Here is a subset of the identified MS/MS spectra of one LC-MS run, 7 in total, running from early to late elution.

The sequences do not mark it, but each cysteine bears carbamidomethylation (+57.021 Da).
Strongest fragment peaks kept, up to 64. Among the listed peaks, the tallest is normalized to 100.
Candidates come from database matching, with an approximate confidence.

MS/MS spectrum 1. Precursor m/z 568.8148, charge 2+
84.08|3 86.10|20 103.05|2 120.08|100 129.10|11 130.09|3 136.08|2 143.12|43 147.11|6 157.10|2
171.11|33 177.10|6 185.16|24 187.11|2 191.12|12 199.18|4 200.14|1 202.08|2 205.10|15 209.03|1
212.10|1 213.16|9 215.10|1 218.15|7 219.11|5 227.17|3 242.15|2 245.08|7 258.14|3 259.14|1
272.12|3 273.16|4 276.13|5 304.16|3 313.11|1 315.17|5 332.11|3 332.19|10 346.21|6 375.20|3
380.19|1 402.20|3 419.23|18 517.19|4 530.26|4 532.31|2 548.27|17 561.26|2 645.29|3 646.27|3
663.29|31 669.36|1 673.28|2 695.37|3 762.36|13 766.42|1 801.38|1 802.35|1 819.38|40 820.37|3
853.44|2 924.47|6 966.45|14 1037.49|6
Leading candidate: LVASAYSVAQK
Chance of being right: 99%
Share of listed intensity explained: 18%; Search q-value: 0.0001; Source protein: 3'(2'),5'-bisphosphate nucleotidase 1 (BPNT1, M3XEI7)
Assigned peaks: 84.08 (immonium K-NH3), 86.10 (immonium L/I), 129.10 (y1-H2O), 130.09 (y1-NH3), 136.08 (immonium Y), 147.11 (y1), 185.16 (a2), 213.16 (b2), 258.14 (y2-NH3), 346.21 (y3), 532.31 (y5), 695.37 (y6), 766.42 (y7), 853.44 (y8), 924.47 (y9)

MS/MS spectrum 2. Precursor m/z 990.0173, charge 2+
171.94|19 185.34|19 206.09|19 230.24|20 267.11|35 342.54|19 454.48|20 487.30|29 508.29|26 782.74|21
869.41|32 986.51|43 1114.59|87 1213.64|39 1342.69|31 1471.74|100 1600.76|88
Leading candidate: KIHEEEVQELQEQLAR
Chance of being right: 99%
Share of listed intensity explained: 79%; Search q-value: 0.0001; Source protein: Glial fibrillary acidic protein (GFAP, A0ABI7WV05)
Assigned peaks: 267.11 (HE internal), 487.30 (y4), 508.29 (b4), 869.41 (y14²⁺), 986.51 (y8), 1114.59 (y9), 1213.64 (y10), 1342.69 (y11), 1471.74 (y12), 1600.76 (y13)

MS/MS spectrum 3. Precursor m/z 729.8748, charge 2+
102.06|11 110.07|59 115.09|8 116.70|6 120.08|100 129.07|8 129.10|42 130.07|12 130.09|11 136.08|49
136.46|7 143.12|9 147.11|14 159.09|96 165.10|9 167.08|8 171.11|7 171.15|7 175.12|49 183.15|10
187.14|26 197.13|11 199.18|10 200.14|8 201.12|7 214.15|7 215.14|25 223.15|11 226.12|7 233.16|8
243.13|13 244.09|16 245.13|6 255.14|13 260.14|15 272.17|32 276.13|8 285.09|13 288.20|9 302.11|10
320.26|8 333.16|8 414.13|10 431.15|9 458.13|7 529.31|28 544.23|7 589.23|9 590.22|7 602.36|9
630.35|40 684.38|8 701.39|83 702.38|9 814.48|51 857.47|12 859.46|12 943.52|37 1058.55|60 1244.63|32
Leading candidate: ITWDELATSGLPR
Chance of being right: 99%
Share of listed intensity explained: 53%; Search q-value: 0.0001; Source protein: Short chain dehydrogenase/reductase family 39U member 1 (SDR39U1, A0ABI7Y8B1)
Assigned peaks: 102.06 (immonium E), 143.12 (GL-CO internal), 159.09 (immonium W), 171.11 (GL internal), 175.12 (y1), 187.14 (a2), 197.13 (b2-H2O), 215.14 (b2), 243.13 (EL internal), 255.14 (y2-NH3), 272.17 (y2), 302.11 (WD internal), 431.15 (WDE internal), 529.31 (y5), 630.35 (y6), 701.39 (y7), 814.48 (y8), 943.52 (y9), 1058.55 (y10), 1244.63 (y11)

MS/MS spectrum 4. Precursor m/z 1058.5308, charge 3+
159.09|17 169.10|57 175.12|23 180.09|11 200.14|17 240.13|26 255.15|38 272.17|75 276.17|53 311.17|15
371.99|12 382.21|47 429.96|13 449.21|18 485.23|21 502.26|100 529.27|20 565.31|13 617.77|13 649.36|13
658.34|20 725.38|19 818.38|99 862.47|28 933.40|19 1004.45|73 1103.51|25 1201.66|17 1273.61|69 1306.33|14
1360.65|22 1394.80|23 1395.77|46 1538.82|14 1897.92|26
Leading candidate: WLPAAAAFPVHDPASGAQLGLVADCGVPETR
Chance of being right: 90%
Share of listed intensity explained: 72%; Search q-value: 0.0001; Source protein: Succinate-semialdehyde dehydrogenase (ALDH5A1, A0ABI7ZDB1)
Assigned peaks: 159.09 (immonium W), 169.10 (PA internal), 175.12 (y1), 240.13 (PAA internal), 272.17 (a2), 276.17 (y2), 311.17 (PAAA internal), 382.21 (PAAAA internal), 449.21 (PVHD internal), 485.23 (y4-NH3), 502.26 (y4), 529.27 (PAAAAF internal), 658.34 (y6), 818.38 (y7), 933.40 (y8), 1004.45 (y9), 1103.51 (y10), 1273.61 (y12), 1897.92 (y19)

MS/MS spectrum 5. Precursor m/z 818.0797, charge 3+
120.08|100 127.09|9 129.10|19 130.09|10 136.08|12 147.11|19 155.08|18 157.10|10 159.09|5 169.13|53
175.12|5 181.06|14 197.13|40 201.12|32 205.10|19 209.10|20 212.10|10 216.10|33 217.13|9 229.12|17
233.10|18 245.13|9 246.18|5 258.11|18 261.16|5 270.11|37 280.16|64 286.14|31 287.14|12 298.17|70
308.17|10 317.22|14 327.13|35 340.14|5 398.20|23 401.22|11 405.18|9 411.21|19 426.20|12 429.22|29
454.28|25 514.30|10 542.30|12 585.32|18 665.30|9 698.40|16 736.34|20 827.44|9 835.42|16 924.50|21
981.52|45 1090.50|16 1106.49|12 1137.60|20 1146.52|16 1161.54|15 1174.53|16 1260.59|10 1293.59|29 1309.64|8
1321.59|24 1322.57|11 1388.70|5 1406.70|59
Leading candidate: VEGAFPVTMLPGDGVGPELMHAVK as its M+1 isotope
Chance of being right: 90%
Share of listed intensity explained: 58%
Assigned peaks: 120.08 (immonium F), 129.10 (y1-H2O), 130.09 (y1-NH3), 147.11 (y1), 201.12 (a2), 229.12 (b2), 246.18 (y2), 258.11 (EGA internal), 270.11 (PGD internal), 280.16 (PVT-H2O internal), 286.14 (b3), 298.17 (PVT internal), 308.17 (HAV internal), 317.22 (y3), 327.13 (PGDG internal), 340.14 (MHA internal), 405.18 (EGAF internal), 426.20 (PGDGV internal), 429.22 (PVTM internal), 454.28 (y4), 542.30 (PVTML internal), 585.32 (y5), 698.40 (y6), 827.44 (y7), 924.50 (y8), 981.52 (y9), 1137.60 (y11), 1309.64 (y13), 1388.70 (y14-H2O), 1406.70 (y14)

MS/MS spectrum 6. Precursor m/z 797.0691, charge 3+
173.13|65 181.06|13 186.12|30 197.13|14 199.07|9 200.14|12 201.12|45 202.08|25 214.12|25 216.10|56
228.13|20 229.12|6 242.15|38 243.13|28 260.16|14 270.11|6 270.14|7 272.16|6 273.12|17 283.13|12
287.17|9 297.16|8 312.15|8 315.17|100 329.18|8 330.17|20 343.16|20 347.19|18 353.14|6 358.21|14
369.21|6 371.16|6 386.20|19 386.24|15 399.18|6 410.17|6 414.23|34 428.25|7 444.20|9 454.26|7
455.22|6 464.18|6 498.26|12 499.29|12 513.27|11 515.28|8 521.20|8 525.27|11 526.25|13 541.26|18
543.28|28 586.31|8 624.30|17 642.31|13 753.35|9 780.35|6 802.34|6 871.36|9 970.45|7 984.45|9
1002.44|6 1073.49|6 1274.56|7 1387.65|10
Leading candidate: SLNVEPDGTGLTCSLASNIISQL
Chance of being right: 90%
Share of listed intensity explained: 61%; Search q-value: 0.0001; Source protein: Peroxiredoxin-5 (A0ABI7YRC6)
Assigned peaks: 173.13 (a2), 201.12 (b2), 216.10 (GTG internal), 242.15 (y2-H2O), 243.13 (y2-NH3), 260.16 (y2), 270.11 (PDG internal), 272.16 (TGL internal), 273.12 (ASN internal), 287.17 (a3), 297.16 (b3-H2O), 315.17 (b3), 329.18 (y3-H2O), 330.17 (y3-NH3), 343.16 (NVE internal), 347.19 (y3), 371.16 (PDGT internal), 386.20 (LASN internal), 386.24 (a4), 414.23 (b4), 428.25 (SNII internal), 515.28 (a5), 525.27 (b5-H2O), 526.25 (b5-NH3), 541.26 (PDGTGL internal), 543.28 (b5), 970.45 (b10)

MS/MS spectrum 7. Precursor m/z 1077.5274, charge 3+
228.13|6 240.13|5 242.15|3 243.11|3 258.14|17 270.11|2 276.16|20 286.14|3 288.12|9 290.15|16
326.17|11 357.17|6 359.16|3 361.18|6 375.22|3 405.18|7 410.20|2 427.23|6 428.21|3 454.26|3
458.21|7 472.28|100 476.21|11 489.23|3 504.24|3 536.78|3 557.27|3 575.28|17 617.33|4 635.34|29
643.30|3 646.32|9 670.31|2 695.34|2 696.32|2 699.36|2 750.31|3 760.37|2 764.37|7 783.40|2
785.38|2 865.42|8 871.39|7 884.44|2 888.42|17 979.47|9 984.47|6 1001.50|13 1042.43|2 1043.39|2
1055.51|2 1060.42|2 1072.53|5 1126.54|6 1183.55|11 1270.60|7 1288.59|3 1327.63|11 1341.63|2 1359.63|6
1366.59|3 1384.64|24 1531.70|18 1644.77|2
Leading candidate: AFAADVANQLATDAVQIFGGSGFNTEYPVEK
Chance of being right: 99%
Share of listed intensity explained: 90%; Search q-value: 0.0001; Source protein: Medium-chain specific acyl-CoA dehydrogenase, mitochondrial (ALDH1A3, A0ABI7Y1A1)
Assigned peaks: 228.13 (VQ internal), 242.15 (QL internal), 243.11 (NQ internal), 258.14 (y2-H2O), 270.11 (ATD-H2O internal), 276.16 (y2), 286.14 (ADV internal), 288.12 (ATD internal), 290.15 (b3), 326.17 (PVE internal), 357.17 (AADV internal), 359.16 (ATDA internal), 361.18 (b4), 375.22 (y3), 405.18 (FAAD internal), 427.23 (ANQL internal), 454.26 (y4-H2O), 458.21 (b5-H2O), 472.28 (y4), 476.21 (b5), 489.23 (EYPV internal), 557.27 (b6-H2O), 575.28 (b6), 617.33 (y5-H2O), 635.34 (y5), 646.32 (b7), 760.37 (b8), 764.37 (y6), 865.42 (y7), 871.39 (b9-NH3), 888.42 (b9), 979.47 (y8), 984.47 (b10-NH3), 1001.50 (b10), 1055.51 (b11-NH3), 1072.53 (b11), 1126.54 (y9), 1183.55 (y10), 1270.60 (y11), 1327.63 (y12), 1341.63 (b14-H2O), 1359.63 (b14), 1384.64 (y13), 1531.70 (y14), 1644.77 (y15)

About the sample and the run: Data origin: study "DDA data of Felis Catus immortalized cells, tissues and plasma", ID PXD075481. organism=Felis catus. The sample: material: brain tissue; health: healthy. Enzyme: trypsin. Measured on Q Exactive HF (HCD).